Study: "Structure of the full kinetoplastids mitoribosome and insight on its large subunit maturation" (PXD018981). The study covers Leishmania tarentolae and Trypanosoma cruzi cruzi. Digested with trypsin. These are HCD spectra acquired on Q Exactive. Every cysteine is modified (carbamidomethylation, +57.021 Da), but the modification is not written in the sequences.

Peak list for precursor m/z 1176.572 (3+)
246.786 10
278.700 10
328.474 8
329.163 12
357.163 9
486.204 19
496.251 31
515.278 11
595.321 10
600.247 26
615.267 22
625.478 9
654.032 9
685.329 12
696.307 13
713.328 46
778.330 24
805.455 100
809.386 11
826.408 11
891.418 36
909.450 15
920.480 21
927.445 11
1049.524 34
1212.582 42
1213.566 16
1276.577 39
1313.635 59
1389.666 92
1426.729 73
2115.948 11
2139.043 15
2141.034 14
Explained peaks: {"496.251": "y4", "595.321": "y5", "805.455": "y7", "920.480": "y8", "1049.524": "y9", "1212.582": "y10", "1313.635": "y11", "1426.729": "y12", "2139.043": "y19", "615.267": "b5", "778.330": "b6", "891.418": "b7", "1276.577": "b11", "1389.666": "b12", "486.204": "int. PAGME", "600.247": "int. PAGMEN"}
Candidates, best first:
1) GFCHLYIGQEAIPAGMENILTYEDPIVTGYR, high
Mods: only the fixed ones
Calculated monoisotopic mass: 3526.6901 Da
Cleavages seen: 13 of 30
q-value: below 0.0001
Source protein: pyruvate dehydrogenase (acetyl-transferring) (LtaPh_1813400, A0A640KF87)
Residues: 75-105
Precursor neutral mass: 3526.694 Da
Order not shown by the fragments: G1-L5, G8-A11, P13-I19, P25-I26, T28-R31